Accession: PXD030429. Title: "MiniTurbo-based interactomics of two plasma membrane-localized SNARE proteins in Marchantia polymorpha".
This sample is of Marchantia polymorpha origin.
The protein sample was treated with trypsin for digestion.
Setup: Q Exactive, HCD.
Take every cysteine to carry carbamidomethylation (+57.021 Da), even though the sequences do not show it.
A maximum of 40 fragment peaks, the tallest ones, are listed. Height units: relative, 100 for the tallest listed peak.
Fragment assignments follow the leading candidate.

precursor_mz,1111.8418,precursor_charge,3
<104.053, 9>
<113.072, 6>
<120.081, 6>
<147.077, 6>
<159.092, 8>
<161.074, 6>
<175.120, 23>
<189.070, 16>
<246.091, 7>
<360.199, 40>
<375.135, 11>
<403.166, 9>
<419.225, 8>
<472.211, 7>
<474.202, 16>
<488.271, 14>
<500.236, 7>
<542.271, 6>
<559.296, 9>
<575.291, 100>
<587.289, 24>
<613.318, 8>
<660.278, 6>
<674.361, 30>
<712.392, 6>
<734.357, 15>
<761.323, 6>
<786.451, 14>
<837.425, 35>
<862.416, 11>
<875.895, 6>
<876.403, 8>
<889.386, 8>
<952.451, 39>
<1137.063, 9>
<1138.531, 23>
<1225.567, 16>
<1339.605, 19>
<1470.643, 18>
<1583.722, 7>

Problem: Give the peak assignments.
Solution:
575.29 y5
360.20 y3
952.45 y8
837.43 y7
674.36 y6
587.29 b6
1138.53 y9
175.12 y1
1339.61 y11
1470.64 y12
1225.57 y10
474.20 b5
189.07 b2
734.36 b7
862.42 b8
559.30 a6
104.05 immonium M
403.17 b4
876.40 y15-NH3^2
159.09 immonium W
246.09 internal MN
1583.72 y13
120.08 immonium F
161.07 a2

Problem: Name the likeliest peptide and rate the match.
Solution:
1. GMVDALFQGATGMGTQNAIMNSWDYVSQGQR, 99%

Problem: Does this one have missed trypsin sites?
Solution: None present.

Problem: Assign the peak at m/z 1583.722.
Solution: m/z 1583.722, ion y13, the last 13 residues (IMNSWDYVSQGQR), charge 1+.

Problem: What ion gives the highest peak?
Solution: Ion y5 is the peak at m/z 575.291: the last 5 residues (SQGQR), charge 1+.